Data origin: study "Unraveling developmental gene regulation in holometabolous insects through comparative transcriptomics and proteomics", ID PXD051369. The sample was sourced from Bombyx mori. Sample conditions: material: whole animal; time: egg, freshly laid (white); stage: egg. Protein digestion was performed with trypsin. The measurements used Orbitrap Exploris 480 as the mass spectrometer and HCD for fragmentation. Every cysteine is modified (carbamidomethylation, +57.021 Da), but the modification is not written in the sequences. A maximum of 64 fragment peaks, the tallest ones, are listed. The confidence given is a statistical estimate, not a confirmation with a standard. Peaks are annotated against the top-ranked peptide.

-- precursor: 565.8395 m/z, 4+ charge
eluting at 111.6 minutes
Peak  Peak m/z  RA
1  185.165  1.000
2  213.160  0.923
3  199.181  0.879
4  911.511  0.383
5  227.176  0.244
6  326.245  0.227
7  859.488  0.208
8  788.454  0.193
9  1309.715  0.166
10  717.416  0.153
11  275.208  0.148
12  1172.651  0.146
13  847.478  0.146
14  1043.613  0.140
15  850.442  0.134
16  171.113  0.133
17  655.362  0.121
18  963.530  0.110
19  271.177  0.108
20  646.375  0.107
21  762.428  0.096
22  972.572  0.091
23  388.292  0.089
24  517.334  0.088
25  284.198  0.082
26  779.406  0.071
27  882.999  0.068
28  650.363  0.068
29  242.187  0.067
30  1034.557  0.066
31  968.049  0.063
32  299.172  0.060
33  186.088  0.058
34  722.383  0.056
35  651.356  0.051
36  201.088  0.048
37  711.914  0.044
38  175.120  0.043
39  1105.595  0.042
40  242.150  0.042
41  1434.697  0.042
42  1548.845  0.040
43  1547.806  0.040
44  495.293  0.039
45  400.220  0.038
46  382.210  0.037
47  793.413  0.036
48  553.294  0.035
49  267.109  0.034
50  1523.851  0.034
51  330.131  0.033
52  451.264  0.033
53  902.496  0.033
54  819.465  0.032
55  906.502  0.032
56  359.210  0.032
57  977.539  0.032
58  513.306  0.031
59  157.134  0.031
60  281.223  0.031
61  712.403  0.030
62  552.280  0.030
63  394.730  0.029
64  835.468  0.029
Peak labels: 171.11: int(IG); 185.17: a2; 186.09: int(GAG); 199.18: int(LL-CO); 201.09: int(EA); 213.16: b2; 227.18: int(LL); 242.15: int(IGA); 242.19: int(LK); 267.11: int(HE); 275.21: y2; 284.20: int(LIG); 299.17: int(IGAG); 326.25: b3; 330.13: int(AEE); 359.21: y6++; 388.29: y3; 394.73: y7++; 513.31: y10-H2O++; 517.33: y4; 646.38: y5; 655.36: y12++; 717.42: y6; 762.43: y14++; 788.45: y7; 847.48: y16++; 859.49: y8; 883.00: y17++; 902.50: y18-H2O++; 911.51: y18++; 968.05: y19++; 972.57: y9; 1043.61: y10; 1172.65: y11; 1309.72: y12; 1523.85: y14
Suggested sequence: VLLIGAGITLHEALAAAEELKK - very high
Mods: none
Elemental formula: C103H178N26O30
Theoretical neutral mass: 2259.3202 Da
Matched intensity: 82%
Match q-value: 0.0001
Precursor neutral mass: 2259.329 Da
Order taken from the database: V1-L2, G7-I8, T9-L10